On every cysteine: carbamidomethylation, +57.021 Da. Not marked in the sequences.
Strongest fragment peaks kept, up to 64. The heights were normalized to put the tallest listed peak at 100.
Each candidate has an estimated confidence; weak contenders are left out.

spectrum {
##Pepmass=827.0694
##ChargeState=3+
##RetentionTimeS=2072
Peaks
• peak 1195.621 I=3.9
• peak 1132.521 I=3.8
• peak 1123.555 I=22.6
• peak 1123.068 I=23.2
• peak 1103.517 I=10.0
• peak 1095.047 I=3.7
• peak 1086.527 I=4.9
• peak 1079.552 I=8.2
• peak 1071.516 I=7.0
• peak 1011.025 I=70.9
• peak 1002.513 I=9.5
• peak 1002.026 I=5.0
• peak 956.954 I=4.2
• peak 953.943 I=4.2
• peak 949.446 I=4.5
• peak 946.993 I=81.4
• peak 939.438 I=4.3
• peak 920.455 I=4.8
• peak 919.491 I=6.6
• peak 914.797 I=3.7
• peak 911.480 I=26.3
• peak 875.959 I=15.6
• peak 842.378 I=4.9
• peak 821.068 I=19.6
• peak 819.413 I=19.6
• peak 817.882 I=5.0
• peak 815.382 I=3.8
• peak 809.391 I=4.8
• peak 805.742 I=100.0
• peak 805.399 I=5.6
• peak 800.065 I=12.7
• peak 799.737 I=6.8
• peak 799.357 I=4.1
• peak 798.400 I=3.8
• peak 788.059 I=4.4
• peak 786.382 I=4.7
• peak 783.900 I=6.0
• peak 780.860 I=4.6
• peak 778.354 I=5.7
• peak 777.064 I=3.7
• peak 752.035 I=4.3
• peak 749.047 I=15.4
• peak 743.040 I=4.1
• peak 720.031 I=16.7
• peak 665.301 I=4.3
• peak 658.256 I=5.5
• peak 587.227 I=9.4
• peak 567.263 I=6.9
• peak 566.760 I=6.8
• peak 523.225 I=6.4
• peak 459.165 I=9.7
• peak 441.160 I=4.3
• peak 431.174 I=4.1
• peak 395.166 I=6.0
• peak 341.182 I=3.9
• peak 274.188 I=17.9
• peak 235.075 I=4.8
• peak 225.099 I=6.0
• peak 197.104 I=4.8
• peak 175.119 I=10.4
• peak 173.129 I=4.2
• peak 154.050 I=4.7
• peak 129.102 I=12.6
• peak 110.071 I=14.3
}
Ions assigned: [(175.119, "y1"), (274.188, "y2"), (919.491, "y9"), (783.900, "y14++"), (819.413, "y15++"), (875.959, "y16++"), (911.480, "y17++"), (946.993, "y18++"), (1011.025, "y19++"), (1079.552, "y20++"), (1123.068, "y21++"), (749.047, "y21+++"), (235.075, "b2"), (459.165, "b4"), (587.227, "b5"), (658.256, "b6"), (842.378, "b8"), (780.860, "b14++"), (809.391, "b15++"), (953.943, "b18++"), (1103.517, "b21++"), (1002.026, "y19-H2O++"), (1002.513, "y19-NH3++"), (395.166, "b4-CH4SO"), (441.160, "b4-H2O"), (523.225, "b5-CH4SO"), (665.301, "b7-CH4SO"), (431.174, "a4"), (805.742, "parent-CH4SO+++"), (821.068, "parent-H2O+++"), (197.104, "int SH-CO"), (225.099, "int SH"), (110.071, "immonium H")]
Sequences that fit:
- SM(ox)SHQAAIASQRFEGTTSLGEVR [99%]
Chemical formula: C102H167N33O37S; Precursor error: -2.3 ppm; Matched intensity: 74%; Measured neutral mass: 2478.186 Da; Order not fixed by the main ion series: S1-M2, S10-E14, T16-S18, L19-E21

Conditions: The study's record names Homo sapiens and Mus musculus. Enzymatic digestion was performed using trypsin. Fragment ions were generated by HCD.